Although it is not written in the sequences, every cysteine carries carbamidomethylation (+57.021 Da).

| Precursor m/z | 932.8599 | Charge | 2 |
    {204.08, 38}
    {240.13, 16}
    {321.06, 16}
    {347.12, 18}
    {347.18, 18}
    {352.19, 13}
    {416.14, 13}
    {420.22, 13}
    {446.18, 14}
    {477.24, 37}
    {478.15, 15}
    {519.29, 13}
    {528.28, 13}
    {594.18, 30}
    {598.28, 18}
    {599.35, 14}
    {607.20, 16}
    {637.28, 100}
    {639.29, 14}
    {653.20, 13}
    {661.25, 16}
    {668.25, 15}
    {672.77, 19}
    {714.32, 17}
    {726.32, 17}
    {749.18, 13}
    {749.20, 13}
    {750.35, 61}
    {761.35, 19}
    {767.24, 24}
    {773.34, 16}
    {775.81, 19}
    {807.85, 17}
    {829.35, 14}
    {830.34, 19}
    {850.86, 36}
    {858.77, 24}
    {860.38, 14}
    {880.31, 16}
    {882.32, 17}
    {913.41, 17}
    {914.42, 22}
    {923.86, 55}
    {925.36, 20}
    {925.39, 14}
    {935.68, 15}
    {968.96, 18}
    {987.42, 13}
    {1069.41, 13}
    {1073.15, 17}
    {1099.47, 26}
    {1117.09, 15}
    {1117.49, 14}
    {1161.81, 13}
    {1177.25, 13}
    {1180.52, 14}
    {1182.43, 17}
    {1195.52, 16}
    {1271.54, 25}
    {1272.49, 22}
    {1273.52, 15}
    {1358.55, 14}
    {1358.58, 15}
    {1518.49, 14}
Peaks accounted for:
- y4, 420.22
- y5, 477.24
- y6, 637.28
- y7, 750.35
- y8, 913.41
- y10, 1099.47
- y12, 1271.54
- y13, 1358.55
- b2, 321.06
- b4, 594.18
- parent-H2O 2+, 923.86
Proposed sequence: CCWSGDGEYICGASSR, probability 0.99
Molecular formula: C74H109N23O28S3; Monoisotopic mass: 1863.6975 Da; Precursor error: +4.2 ppm; Explained intensity: 31%; Bond coverage: 9 of 15; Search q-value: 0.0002; Order not shown by the fragments: G5-D6, G7-E8, A13-R16

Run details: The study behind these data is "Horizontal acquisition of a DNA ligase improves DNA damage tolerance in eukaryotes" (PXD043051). Sampled organism(s): Adineta vaga. Sample conditions: material: whole animal soluble protein extract. Proteolytic enzyme: trypsin. Acquisition instrument: timsTOF Pro.